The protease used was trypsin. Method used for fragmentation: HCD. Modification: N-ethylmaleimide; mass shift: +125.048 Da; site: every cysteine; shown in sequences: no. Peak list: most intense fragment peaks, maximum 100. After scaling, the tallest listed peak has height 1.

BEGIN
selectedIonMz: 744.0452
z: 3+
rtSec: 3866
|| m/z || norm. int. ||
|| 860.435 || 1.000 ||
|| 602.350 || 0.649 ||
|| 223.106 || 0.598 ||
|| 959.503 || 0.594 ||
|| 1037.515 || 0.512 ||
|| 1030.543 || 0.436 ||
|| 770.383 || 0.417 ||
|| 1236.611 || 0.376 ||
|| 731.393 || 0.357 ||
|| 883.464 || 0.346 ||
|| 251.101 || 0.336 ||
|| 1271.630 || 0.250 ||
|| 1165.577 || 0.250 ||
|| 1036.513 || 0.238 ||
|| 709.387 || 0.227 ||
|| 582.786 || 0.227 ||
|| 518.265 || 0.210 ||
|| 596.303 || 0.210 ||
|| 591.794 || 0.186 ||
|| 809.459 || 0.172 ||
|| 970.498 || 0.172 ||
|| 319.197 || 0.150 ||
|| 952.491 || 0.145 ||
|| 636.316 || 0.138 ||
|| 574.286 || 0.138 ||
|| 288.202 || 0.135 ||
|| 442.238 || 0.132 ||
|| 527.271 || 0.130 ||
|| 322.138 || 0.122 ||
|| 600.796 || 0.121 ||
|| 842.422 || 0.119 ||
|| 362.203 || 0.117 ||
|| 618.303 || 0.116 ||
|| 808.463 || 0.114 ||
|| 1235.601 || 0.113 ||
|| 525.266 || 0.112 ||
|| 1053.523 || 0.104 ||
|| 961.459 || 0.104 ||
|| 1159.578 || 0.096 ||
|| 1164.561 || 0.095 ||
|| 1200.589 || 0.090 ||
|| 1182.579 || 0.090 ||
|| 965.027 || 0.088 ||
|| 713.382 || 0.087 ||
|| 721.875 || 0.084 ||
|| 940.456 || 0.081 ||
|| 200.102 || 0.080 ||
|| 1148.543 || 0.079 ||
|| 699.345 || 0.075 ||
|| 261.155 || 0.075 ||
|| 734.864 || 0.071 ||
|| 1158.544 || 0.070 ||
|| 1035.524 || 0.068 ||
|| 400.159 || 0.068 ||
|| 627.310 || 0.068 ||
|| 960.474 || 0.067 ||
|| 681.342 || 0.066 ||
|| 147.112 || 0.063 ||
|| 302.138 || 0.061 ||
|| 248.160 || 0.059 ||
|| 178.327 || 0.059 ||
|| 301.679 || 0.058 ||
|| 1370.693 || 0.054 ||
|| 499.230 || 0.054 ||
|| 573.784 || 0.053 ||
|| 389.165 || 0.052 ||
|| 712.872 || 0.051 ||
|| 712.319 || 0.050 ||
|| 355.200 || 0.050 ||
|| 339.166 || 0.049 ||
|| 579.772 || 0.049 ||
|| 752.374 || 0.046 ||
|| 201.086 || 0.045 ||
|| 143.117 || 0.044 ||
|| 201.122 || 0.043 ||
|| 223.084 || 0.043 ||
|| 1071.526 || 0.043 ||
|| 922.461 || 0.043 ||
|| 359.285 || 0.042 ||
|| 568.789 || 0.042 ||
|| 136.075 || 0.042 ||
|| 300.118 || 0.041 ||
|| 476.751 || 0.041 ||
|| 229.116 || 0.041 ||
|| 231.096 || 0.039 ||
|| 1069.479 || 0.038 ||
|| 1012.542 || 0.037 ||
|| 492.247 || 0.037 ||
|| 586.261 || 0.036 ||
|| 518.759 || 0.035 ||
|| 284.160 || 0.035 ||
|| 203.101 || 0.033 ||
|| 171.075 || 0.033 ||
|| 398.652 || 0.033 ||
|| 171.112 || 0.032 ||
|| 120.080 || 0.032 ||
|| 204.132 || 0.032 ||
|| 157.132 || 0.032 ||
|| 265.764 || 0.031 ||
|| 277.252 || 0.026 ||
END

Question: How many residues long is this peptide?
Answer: A total of 21 residues.

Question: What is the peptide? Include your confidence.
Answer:
  FDHVSLALSTEAVEEPSVATK [99%]

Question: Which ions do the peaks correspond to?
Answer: {"immonium F": 120.080, "internal AV-CO": 143.117, "y1": 147.112, "internal AV": 171.112, "internal EA": 201.086, "y4-NH3++": 201.122, "internal TE-CO": 203.101, "internal VE": 229.116, "internal TE": 231.096, "y2": 248.160, "internal PSV": 284.160, "y6++": 301.679, "y3": 319.197, "internal PSVA": 355.200, "internal STEA": 389.165, "b3": 400.159, "b8++": 442.238, "b9-H2O++": 476.751, "b4": 499.230, "b10-H2O++": 527.271, "b5": 586.261, "b11-H2O++": 591.794, "b11++": 600.796, "y6": 602.350, "b12-H2O++": 627.310, "b12++": 636.316, "b6": 699.345, "y7-H2O": 713.382, "y14-H2O++": 721.875, "y7": 731.393, "b7-H2O": 752.374, "b7": 770.383, "y8-H2O": 842.422, "y8": 860.435, "b8": 883.464, "b9-H2O": 952.491, "y9": 959.503, "b9": 970.498, "y10": 1030.543, "y11": 1159.578, "b11-H2O": 1182.579, "b11": 1200.589, "b12": 1271.630, "b13": 1370.693}

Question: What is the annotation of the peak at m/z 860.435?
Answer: m/z 860.435 is due to y8, that is, the last 8 residues (EEPSVATK), charge 1+.